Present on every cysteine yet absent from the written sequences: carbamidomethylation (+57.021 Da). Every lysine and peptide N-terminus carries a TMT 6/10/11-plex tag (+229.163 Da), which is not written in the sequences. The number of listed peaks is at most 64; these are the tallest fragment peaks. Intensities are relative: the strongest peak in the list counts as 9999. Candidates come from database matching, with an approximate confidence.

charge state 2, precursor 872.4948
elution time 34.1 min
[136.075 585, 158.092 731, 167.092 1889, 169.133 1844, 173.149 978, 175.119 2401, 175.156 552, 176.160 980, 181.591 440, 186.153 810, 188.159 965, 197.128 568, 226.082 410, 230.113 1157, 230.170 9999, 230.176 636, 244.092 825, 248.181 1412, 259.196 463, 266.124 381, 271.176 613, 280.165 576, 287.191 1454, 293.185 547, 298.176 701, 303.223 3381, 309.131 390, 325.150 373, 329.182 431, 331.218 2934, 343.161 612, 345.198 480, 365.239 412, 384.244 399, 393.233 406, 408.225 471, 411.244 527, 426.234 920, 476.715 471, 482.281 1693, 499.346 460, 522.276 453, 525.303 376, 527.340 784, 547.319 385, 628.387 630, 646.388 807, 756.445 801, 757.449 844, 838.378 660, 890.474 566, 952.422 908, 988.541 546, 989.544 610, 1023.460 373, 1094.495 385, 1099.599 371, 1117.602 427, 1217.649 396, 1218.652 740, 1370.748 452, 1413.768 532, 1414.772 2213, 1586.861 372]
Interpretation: TPVTQVNEVTGTLR, probability 0.99
Mods: only the fixed ones
Molecular formula: C72[13C]4H131N20[15N]O25
Theoretical neutral mass: 1742.9730 Da
Bond coverage: 7 of 13
Neutral mass: 1742.975 Da
Assigned peaks:
[136.075 585 = unassigned, 158.092 731 = y1-NH3, 167.092 1889 = unassigned, 169.133 1844 = unassigned, 173.149 978 = unassigned, 175.119 2401 = y1, 175.156 552 = unassigned, 176.160 980 = unassigned, 181.591 440 = unassigned, 186.153 810 = unassigned, 188.159 965 = unassigned, 197.128 568 = unassigned, 226.082 410 = unassigned, 230.113 1157 = unassigned, 230.170 9999 = intact tag, 230.176 636 = unassigned, 244.092 825 = unassigned, 248.181 1412 = unassigned, 259.196 463 = unassigned, 266.124 381 = unassigned, 271.176 613 = y2-NH3, 280.165 576 = internal-PVT-H2O, 287.191 1454 = unassigned, 293.185 547 = unassigned, 298.176 701 = internal-PVT, 303.223 3381 = a1, 309.131 390 = unassigned, 325.150 373 = internal-VNE-H2O, 329.182 431 = internal-VTQ, 331.218 2934 = b1, 343.161 612 = internal-VNE, 345.198 480 = unassigned, 365.239 412 = unassigned, 384.244 399 = unassigned, 393.233 406 = unassigned, 408.225 471 = unassigned, 411.244 527 = unassigned, 426.234 920 = internal-PVTQ, 476.715 471 = unassigned, 482.281 1693 = unassigned, 499.346 460 = a3, 522.276 453 = unassigned, 525.303 376 = internal-PVTQV, 527.340 784 = b3, 547.319 385 = y5, 628.387 630 = b4, 646.388 807 = y6, 756.445 801 = b5, 757.449 844 = unassigned, 838.378 660 = unassigned, 890.474 566 = unassigned, 952.422 908 = unassigned, 988.541 546 = y9, 989.544 610 = y9 M+1, 1023.460 373 = unassigned, 1094.495 385 = unassigned, 1099.599 371 = unassigned, 1117.602 427 = unassigned, 1217.649 396 = y11, 1218.652 740 = unassigned, 1370.748 452 = unassigned, 1413.768 532 = y13, 1414.772 2213 = unassigned, 1586.861 372 = unassigned]

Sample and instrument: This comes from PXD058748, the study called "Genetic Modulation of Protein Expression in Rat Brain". The sample was taken from Rattus norvegicus. Sample conditions: material: whole brain. Proteolytic enzyme: trypsin. The peptide ions were fragmented by HCD; the mass spectrometer was Orbitrap Fusion.